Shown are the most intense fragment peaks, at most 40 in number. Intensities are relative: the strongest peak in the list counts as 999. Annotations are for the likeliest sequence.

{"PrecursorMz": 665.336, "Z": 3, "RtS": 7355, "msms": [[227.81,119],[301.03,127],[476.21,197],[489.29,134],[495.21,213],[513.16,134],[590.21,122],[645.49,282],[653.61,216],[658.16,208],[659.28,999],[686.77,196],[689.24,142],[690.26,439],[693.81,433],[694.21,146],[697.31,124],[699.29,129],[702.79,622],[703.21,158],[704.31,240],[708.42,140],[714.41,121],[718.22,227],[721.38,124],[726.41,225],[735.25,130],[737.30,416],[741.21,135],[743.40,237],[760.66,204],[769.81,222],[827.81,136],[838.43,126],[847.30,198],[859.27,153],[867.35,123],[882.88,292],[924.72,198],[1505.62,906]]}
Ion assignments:
301.03 y(3)
476.21 b(4)
489.29 y(5)
590.21 y(6)
659.28 p-H2O^3+
693.81 b(12)-H2O^2+
702.79 b(12)^2+
737.30 y(7)
838.43 y(8)
847.30 b(15)^2+
867.35 y(16)^2+
924.72 b(17)^2+
1505.62 b(13)
Peptide call: FLSQPFHVAETFTGMPGK, fairly high
Mods: none
Molecular formula: C93H136N22O25S
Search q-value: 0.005
Source protein: ATP synthase subunit beta (atpD, K0NN55)
Protein positions: 408-425
Taxon: Desulfobacula toluolica
Observed mass: 1992.986 Da

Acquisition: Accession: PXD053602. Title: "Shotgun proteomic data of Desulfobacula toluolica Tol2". The sample derives from Desulfobacula toluolica Tol2. The study compares proteomes of the sulfate-reducing bacterium Desulfobacula toluolica Tol2 grown on different organic substrates, as part of a comparative proteogenomic analysis of six Desulfobacteraceae members. Soluble proteins were analysed by gel-free shotgun proteomics for each substrate condition. Conditions of this sample: strain: Tol2; material: cells. Digest: trypsin. Spectrometer: Bruker Daltonics amaZon series. Low-resolution MS/MS; allow 0.5 m/z on fragment masses.